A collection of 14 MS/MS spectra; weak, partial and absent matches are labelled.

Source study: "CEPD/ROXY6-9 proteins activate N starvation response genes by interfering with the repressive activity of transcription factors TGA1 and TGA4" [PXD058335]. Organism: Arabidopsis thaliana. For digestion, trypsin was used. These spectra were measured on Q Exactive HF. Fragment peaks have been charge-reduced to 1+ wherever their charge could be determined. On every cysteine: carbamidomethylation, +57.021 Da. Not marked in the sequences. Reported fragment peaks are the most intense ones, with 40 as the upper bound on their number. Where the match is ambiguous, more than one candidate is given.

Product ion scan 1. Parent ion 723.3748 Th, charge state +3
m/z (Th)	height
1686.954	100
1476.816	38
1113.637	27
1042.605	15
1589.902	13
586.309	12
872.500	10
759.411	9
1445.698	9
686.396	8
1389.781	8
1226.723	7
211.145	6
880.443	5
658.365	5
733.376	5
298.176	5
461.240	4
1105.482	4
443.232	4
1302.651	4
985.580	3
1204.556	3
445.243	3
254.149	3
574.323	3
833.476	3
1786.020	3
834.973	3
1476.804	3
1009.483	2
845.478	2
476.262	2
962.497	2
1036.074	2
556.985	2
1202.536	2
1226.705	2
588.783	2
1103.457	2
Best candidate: FLQPLQLTSEEFFPQWR as its M+2 isotope, medium, 80%
Observed mass: 2167.103 Da (M+2 peak)
Interpreted peaks: {"y4": 586.309, "y5": 733.376, "y6": 880.443, "y7": 1009.483}

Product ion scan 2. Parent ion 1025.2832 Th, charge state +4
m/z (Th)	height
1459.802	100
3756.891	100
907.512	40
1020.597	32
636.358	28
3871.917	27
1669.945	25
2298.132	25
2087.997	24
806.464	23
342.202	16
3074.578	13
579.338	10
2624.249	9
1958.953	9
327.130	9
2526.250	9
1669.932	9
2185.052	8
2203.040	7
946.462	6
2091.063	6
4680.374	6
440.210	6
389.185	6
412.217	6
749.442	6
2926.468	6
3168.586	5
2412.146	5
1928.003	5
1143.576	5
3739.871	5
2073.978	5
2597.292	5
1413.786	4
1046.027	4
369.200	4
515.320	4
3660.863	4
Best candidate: LLDPGSSFLELSQLAGHELYEEPLPS(+27.99)GGIITGIGPIHGR, very low, 35%
Observed mass: 4097.104 Da
Interpreted peaks: {"PS(+27.99)GG internal": 327.130, "b3": 342.202, "y3": 369.200, "y5": 579.338, "y6": 636.358, "y7": 749.442, "y8": 806.464, "y9": 907.512, "y10": 1020.597, "y20++": 1046.027, "y15": 1459.802, "y17": 1669.945, "y19": 1928.003, "y20": 2091.063, "b22-NH3": 2412.146, "b23": 2526.250, "y28": 2926.468, "y30": 3168.586, "y36-NH3": 3739.871, "y36": 3756.891, "y37": 3871.917}

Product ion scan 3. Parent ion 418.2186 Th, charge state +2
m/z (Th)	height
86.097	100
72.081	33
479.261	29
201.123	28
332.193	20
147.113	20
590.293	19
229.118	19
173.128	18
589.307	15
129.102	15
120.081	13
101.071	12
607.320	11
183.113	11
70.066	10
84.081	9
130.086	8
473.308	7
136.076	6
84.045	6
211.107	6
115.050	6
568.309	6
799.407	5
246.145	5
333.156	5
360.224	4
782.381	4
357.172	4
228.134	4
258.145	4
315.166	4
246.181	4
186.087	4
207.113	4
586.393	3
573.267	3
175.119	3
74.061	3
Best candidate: (+27.99)-SIQFGQK, medium, 70%; or S(+27.99)IQFGQK, very low, 20%
Observed mass: 834.423 Da
Interpreted peaks (best match): {"Q-NH3 immonium": 84.045, "K-NH3 immonium": 84.081, "L/I immonium": 86.097, "Q immonium": 101.071, "F immonium": 120.081, "y1-H2O": 129.102, "y1-NH3": 130.086, "y1": 147.113, "GQ internal": 186.087, "a2": 201.123, "b2-H2O": 211.107, "b2": 229.118, "y2-NH3": 258.145, "y3-NH3": 315.166, "y3": 332.193, "QFG internal": 333.156, "y4": 479.261, "y5-NH3": 590.293, "y5": 607.320}

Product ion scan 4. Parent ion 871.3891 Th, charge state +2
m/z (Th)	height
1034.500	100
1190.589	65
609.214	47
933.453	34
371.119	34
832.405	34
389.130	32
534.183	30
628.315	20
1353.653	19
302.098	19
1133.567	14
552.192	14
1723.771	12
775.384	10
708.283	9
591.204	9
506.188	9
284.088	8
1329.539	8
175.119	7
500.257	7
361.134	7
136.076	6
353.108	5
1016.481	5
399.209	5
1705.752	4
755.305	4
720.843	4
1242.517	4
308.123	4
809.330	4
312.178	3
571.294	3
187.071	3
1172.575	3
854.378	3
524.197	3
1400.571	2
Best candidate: (+27.99)-GTDSYGVTTGFGATSHR, fairly high, 90%
Theoretical neutral mass: 1740.7703 Da | Precursor mass error: -3.8 ppm | Observed mass: 1740.764 Da
Interpreted peaks: {"Y immonium": 136.076, "y1": 175.119, "b2": 187.071, "b3-H2O": 284.088, "b3": 302.098, "SYG internal": 308.123, "y2": 312.178, "a4": 361.134, "b4-H2O": 371.119, "b4": 389.130, "y3": 399.209, "y4": 500.257, "a5": 524.197, "b5-H2O": 534.183, "b5": 552.192, "y5": 571.294, "b6-H2O": 591.204, "b6": 609.214, "y6": 628.315, "b7": 708.283, "y14++": 720.843, "y7": 775.384, "b8": 809.330, "y8": 832.405, "y9": 933.453, "y10-H2O": 1016.481, "y10": 1034.500, "y11": 1133.567, "y12-H2O": 1172.575, "y12": 1190.589, "b13": 1242.517, "y13": 1353.653}

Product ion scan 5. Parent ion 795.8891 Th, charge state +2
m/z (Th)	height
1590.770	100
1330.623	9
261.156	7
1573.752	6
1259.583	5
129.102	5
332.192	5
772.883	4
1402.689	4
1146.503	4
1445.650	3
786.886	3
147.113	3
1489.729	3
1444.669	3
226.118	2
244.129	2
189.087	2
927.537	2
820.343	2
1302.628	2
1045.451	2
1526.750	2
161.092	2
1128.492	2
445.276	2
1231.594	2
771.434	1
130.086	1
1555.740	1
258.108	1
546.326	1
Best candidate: TSSSS(+27.99)ADRPQTLANK, low, 45%; or TSSS(+27.99)SADRPQTLANK, low, 40%
Observed mass: 1589.764 Da
Interpreted peaks (best match): {"y1-H2O": 129.102, "y1-NH3": 130.086, "y1": 147.113, "a2": 161.092, "b2": 189.087, "y2-NH3": 244.129, "b3-H2O": 258.108, "y2": 261.156, "y3": 332.192, "y4": 445.276, "y5": 546.326, "y7": 771.434, "parent-H2O++": 786.886, "b8": 820.343, "y8": 927.537, "b10": 1045.451, "b11-H2O": 1128.492, "b11": 1146.503, "a12": 1231.594, "b12": 1259.583, "a13": 1302.628, "b13": 1330.623, "y13": 1402.689, "b14": 1444.669, "y14": 1489.729, "parent": 1590.770}

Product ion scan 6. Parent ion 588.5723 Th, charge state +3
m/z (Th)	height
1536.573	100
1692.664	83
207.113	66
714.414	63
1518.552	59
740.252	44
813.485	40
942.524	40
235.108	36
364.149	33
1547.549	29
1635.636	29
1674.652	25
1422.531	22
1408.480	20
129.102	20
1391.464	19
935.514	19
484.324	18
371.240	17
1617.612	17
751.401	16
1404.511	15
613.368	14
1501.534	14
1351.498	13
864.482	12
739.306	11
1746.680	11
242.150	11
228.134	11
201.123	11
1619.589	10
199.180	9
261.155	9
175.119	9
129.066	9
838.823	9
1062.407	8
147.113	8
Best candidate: AGVNASSDWVMESMNK and a calcium ion in place of two protons (+37.947 Da), position not fixed by the fragments, fairly high, 90%
Observed mass: 1762.695 Da
Interpreted peaks: {"b2": 129.066, "y1-H2O": 129.102, "y1": 147.113, "b3": 228.134, "y2": 261.155, "y6": 739.306, "b8": 740.252, "y11": 1351.498, "y12-H2O": 1404.511, "y12": 1422.531, "y13-H2O": 1518.552, "y13": 1536.573, "b15": 1617.612, "y14": 1635.636, "y15-H2O": 1674.652, "y15": 1692.664}

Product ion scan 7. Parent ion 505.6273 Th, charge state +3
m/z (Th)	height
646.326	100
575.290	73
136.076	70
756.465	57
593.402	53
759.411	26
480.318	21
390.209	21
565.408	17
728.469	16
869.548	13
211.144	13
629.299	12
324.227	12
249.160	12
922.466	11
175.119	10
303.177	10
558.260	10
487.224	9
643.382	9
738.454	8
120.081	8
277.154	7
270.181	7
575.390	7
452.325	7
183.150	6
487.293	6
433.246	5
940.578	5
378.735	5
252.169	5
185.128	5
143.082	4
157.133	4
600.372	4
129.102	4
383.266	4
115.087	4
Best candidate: (+27.99)-KLPLIYLAANSGAR, medium, 80%
Observed mass: 1513.860 Da
Interpreted peaks: {"AA-CO internal": 115.087, "a1": 129.102, "Y immonium": 136.076, "AA internal": 143.082, "LA-CO internal": 157.133, "y1": 175.119, "LP-CO internal": 183.150, "LA internal": 185.128, "LP internal": 211.144, "IY-CO internal": 249.160, "b2-H2O": 252.169, "b2": 270.181, "IY internal": 277.154, "y3": 303.177, "LPL internal": 324.227, "b6++": 378.735, "y4": 390.209, "a4": 452.325, "b4": 480.318, "y5-NH3": 487.224, "PLIY internal": 487.293, "y6-NH3": 558.260, "a5": 565.408, "y6": 575.290, "b5-H2O": 575.390, "b5": 593.402, "PLIYL internal": 600.372, "y7-NH3": 629.299, "y7": 646.326, "a6": 728.469, "b6-H2O": 738.454, "b6": 756.465, "y8": 759.411, "b7": 869.548, "y9": 922.466, "b8": 940.578}

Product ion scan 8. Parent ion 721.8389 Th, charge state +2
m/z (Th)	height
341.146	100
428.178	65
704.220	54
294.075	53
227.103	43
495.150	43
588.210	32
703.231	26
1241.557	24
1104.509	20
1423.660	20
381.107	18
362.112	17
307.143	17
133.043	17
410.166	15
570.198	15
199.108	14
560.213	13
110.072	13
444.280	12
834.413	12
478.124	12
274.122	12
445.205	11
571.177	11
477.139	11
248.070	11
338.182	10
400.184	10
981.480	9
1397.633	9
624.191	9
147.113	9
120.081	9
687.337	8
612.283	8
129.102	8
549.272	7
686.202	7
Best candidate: QFN(+0.98)IQFDEICK, very low, 25%; or QFNIQFDEICK as its M+1 isotope, very low, 15%
Observed mass: 1441.663 Da
Interpreted peaks (best match): {"F immonium": 120.081, "y1-H2O": 129.102, "C(cam) immonium": 133.043, "y1": 147.113, "y2": 307.143, "y4": 549.272}

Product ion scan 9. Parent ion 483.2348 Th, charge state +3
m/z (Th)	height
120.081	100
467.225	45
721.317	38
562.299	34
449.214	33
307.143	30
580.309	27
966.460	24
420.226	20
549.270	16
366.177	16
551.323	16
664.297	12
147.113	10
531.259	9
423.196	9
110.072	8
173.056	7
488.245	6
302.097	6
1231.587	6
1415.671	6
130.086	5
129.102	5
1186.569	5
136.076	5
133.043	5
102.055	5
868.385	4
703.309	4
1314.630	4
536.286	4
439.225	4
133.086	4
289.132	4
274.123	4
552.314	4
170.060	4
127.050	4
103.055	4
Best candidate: (+27.99)-SLHTLFGDELCK, fairly high, 85%
Theoretical neutral mass: 1446.6813 Da | Precursor mass error: +0.9 ppm | Source protein: Albumin (ALB, P02769) | Protein's organism: Bos taurus | Observed mass: 1446.683 Da
Interpreted peaks: {"E immonium": 102.055, "H immonium": 110.072, "F immonium": 120.081, "y1-H2O": 129.102, "y1-NH3": 130.086, "C(cam) immonium": 133.043, "y1": 147.113, "GD internal": 173.056, "LC internal": 274.123, "y2-H2O": 289.132, "GDE internal": 302.097, "y2": 307.143, "b3": 366.177, "y3": 420.226, "b4-H2O": 449.214, "b4": 467.225, "y4-H2O": 531.259, "y4": 549.270, "a5": 552.314, "b5-H2O": 562.299, "b5": 580.309, "y5": 664.297, "y6-H2O": 703.309, "y6": 721.317, "y7": 868.385}

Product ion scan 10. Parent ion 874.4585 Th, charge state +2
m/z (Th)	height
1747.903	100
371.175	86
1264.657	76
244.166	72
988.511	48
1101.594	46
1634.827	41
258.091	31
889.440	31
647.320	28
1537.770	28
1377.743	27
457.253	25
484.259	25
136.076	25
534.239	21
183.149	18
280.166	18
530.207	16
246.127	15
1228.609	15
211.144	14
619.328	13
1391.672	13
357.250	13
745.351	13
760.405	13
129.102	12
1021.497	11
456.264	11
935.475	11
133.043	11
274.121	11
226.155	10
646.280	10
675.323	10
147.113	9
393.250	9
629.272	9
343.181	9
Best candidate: LPCIYLVD(-18.01)SGGAYLPK, medium, 80%; or LPCIYLVDS(-18.01)GGAYLPK, very low, 5%
Observed mass: 1746.902 Da
Interpreted peaks (best match): {"y1-H2O": 129.102, "C(cam) immonium": 133.043, "Y immonium": 136.076, "y1": 147.113, "a2": 183.149, "b2": 211.144, "y2-H2O": 226.155, "y2": 244.166, "CI-CO internal": 246.127, "PC internal": 258.091, "CI internal": 274.121, "a3": 343.181, "y3": 357.250, "b3": 371.175, "a4": 456.264, "b4": 484.259, "PCIY internal": 534.239, "a5": 619.328, "b5": 647.320, "b6": 760.405, "y9": 889.440, "y10": 988.511, "y11": 1101.594, "b12": 1228.609, "y12": 1264.657, "y13": 1377.743, "b13": 1391.672, "y14": 1537.770, "y15": 1634.827, "parent": 1747.903}

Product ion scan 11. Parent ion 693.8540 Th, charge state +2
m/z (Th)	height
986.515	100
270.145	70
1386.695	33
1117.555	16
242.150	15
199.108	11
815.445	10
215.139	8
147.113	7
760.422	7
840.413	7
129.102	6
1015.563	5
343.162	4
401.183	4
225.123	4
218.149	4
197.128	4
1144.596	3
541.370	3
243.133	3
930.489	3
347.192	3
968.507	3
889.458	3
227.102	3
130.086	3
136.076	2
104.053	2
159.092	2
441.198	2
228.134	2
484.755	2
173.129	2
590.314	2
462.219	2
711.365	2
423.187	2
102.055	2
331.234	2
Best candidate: (+27.99)-LGAMPEGLKDAEK, fairly high, 85%
Theoretical neutral mass: 1385.6861 Da | Precursor mass error: +5.3 ppm | Observed mass: 1385.693 Da
Interpreted peaks: {"E immonium": 102.055, "M immonium": 104.053, "y1-H2O": 129.102, "y1-NH3": 130.086, "y1": 147.113, "b2": 199.108, "PE internal": 227.102, "a3": 242.150, "b3": 270.145, "y3": 347.192, "b4": 401.183, "y4": 462.219, "y9-H2O++": 484.755, "y5": 590.314, "y7": 760.422, "y8": 889.458, "y9-H2O": 968.507, "y9": 986.515, "y10": 1117.555, "parent": 1386.695}

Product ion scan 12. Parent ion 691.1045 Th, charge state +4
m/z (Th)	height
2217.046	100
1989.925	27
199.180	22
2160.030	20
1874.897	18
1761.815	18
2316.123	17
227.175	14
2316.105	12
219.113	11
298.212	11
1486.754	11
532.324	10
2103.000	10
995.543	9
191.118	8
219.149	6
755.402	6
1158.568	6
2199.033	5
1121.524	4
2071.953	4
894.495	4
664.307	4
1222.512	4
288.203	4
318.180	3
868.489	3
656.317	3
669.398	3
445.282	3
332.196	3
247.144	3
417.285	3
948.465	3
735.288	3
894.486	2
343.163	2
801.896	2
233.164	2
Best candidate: IIAFVGGLDLCDGRYDTPQHPLFR as its M+1 isotope, high, 99%
Theoretical neutral mass: 2759.3854 Da | Observed mass: 2760.389 Da (M+1 peak)
Interpreted peaks: {"AF-CO internal": 191.118, "a2": 199.180, "AF internal": 219.113, "FV-CO internal": 219.149, "b2": 227.175, "FV internal": 247.144, "b3": 298.212, "AFV internal": 318.180, "IAF internal": 332.196, "GGLD internal": 343.163, "a4": 417.285, "b4": 445.282, "y4": 532.324, "b9-H2O": 868.489, "y7": 894.495, "y8": 995.543, "y20++": 1158.568, "y12": 1486.754, "y14": 1761.815, "y15": 1874.897, "y16": 1989.925, "y17": 2103.000, "y18": 2160.030, "y19-H2O": 2199.033, "y19": 2217.046, "y20": 2316.123}

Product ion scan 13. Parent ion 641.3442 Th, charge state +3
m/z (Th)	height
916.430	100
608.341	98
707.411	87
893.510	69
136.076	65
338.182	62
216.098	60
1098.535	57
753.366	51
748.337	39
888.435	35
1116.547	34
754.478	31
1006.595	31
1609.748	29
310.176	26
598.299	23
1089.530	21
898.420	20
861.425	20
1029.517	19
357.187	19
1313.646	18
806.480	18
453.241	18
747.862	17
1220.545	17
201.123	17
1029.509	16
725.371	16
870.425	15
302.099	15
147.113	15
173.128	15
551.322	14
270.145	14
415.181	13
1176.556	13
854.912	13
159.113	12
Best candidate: AERPPW(+15.99)YLSVVGGALYK, medium, 70%
Observed mass: 1921.011 Da
Interpreted peaks: {"Y immonium": 136.076, "y1": 147.113, "LS-CO internal": 173.128, "LS internal": 201.123, "y2": 310.176, "b3": 357.187, "y5": 551.322, "y6": 608.341, "y7": 707.411, "a6": 725.371, "b6": 753.366, "y8": 806.480, "a7": 888.435, "y9": 893.510, "b7-H2O": 898.420, "b7": 916.430, "y10": 1006.595, "b8": 1029.517, "b9-H2O": 1098.535, "b9": 1116.547}

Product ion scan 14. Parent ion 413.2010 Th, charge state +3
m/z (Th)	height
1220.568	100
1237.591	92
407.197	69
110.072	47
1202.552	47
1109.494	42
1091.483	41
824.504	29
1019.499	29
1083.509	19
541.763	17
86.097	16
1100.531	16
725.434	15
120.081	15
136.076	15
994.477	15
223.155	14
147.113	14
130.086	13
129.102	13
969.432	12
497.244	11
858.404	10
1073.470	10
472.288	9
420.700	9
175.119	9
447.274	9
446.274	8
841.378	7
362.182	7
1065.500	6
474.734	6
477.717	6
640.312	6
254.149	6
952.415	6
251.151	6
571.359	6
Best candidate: HIEFQVLADK + a calcium ion in place of two protons (+37.947 Da) (site open), low, 40%
Observed mass: 1236.581 Da
Interpreted peaks: {"L/I immonium": 86.097, "H immonium": 110.072, "F immonium": 120.081, "y1-H2O": 129.102, "y1-NH3": 130.086, "y1": 147.113, "a2": 223.155, "b2": 251.151, "b3-H2O": 362.182, "parent-H2O+++": 407.197, "y7-H2O++": 420.700, "y9-H2O++": 541.763, "y7-NH3": 841.378, "y7": 858.404, "y8-H2O": 969.432, "b9-H2O": 1073.470, "y9-NH3": 1083.509, "b9": 1091.483, "y9": 1100.531, "parent": 1237.591}